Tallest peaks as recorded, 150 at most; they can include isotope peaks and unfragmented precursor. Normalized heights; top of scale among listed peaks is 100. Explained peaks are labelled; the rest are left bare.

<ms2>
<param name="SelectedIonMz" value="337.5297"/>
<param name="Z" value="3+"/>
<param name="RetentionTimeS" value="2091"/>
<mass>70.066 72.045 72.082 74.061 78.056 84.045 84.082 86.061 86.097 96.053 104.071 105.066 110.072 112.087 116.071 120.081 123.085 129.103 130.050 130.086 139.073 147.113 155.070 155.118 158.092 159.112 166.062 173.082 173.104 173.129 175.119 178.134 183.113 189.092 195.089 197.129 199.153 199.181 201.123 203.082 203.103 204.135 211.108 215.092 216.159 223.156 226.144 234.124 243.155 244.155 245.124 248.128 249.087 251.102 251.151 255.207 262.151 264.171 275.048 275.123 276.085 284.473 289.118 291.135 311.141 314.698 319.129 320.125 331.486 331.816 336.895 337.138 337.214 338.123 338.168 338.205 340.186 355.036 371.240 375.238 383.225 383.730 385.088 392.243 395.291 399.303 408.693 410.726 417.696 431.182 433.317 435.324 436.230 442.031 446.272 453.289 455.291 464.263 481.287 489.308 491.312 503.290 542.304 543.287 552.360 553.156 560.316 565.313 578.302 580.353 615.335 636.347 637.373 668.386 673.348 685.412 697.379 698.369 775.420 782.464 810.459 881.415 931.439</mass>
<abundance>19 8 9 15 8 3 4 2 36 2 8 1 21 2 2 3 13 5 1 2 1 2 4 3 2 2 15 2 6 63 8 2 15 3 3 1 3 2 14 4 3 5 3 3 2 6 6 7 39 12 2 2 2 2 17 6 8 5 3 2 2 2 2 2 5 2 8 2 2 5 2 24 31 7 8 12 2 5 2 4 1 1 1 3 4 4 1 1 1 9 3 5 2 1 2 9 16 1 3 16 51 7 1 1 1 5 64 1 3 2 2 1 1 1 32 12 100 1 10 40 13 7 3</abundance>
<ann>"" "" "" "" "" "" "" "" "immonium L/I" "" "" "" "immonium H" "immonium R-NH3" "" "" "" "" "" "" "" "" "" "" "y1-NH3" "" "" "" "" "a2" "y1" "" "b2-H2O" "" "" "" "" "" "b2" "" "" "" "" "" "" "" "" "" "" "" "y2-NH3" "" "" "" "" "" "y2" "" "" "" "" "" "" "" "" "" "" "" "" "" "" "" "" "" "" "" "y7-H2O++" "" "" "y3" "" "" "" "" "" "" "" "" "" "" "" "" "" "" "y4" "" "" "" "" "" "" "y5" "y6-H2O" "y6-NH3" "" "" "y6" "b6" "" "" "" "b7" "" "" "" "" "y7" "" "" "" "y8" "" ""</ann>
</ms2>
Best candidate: SIIHGGAISR [0.99]
Chemical formula: C43H75N15O13 | Error: +0.4 ppm | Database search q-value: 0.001 | Protein match: Multiple PDZ domain protein (MPDZ, O75970) | Location: 1035-1044 | Organism: Homo sapiens | Residues whose order the peaks leave open: S1-I2

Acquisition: This sample is of Homo sapiens origin. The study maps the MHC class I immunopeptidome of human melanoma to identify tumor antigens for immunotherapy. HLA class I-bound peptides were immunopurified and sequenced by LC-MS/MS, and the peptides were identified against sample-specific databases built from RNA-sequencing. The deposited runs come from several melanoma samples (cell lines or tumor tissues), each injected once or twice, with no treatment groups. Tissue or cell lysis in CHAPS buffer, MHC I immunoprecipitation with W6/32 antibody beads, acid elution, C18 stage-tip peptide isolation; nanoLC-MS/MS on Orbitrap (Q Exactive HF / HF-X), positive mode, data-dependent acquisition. The sample: extract: MHC class I immunoprecipitated peptides. The analysis was done without digesting the sample with a protease.